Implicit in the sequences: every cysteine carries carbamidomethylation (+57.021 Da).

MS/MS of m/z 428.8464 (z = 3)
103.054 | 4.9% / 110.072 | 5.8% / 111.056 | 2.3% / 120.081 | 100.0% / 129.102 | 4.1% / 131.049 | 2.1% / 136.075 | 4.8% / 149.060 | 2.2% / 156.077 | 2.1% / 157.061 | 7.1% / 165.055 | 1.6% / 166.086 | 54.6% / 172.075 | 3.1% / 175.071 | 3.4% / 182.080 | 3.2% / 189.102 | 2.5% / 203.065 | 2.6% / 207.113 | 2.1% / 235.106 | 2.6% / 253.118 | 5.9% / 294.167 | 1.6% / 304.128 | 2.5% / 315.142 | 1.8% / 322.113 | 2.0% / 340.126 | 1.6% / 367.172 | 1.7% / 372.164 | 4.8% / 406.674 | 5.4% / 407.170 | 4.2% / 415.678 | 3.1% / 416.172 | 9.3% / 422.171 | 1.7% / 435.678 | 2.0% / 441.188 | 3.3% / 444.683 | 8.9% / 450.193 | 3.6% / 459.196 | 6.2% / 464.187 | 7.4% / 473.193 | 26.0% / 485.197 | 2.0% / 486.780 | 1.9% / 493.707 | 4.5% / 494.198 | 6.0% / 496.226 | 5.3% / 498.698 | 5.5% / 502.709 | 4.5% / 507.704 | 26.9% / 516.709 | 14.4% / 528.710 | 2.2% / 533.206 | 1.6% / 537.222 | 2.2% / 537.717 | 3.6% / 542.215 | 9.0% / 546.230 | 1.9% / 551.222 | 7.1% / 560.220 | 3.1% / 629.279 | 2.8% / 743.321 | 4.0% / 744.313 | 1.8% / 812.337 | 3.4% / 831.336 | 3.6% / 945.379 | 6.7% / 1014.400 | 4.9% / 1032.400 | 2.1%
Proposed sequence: SDHRYGDGGSSF - 99%
Modifications: none
Share of listed intensity explained: 71%
Bonds covered: 8 of 11
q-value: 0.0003
Precursor neutral mass: 1283.517 Da
Termini: one end was not made by the enzyme
Order taken from the database: S1-D2, Y5-D7
Fragment annotation: 166.086 -> y1, 253.118 -> y2, 203.065 -> b2, 340.126 -> b3, 496.226 -> b4, 831.336 -> b7, 416.172 -> b7++, 444.683 -> b8++, 945.379 -> b9, 473.193 -> b9++, 516.709 -> b10++, 560.220 -> b11++, 235.106 -> y2-H2O, 322.113 -> b3-H2O, 407.170 -> b7-H2O++, 435.678 -> b8-H2O++, 464.187 -> b9-H2O++, 1014.400 -> b10-H2O, 507.704 -> b10-H2O++, 551.222 -> b11-H2O++, 175.071 -> a2, 294.167 -> int HR, 110.072 -> imm. H, 120.081 -> imm. F, 136.075 -> imm. Y

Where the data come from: Sample species: Homo sapiens. Experimental condition: material: prefrontal cortex, sarkosyl-insoluble filament extract; clinical group: FTLD-TDP type C; extract: sarkosyl-insoluble, chymotrypsin digest; fraction: 1. Digested with chymotrypsin. Instrument used: Q Exactive Plus. Fragmentation used: HCD.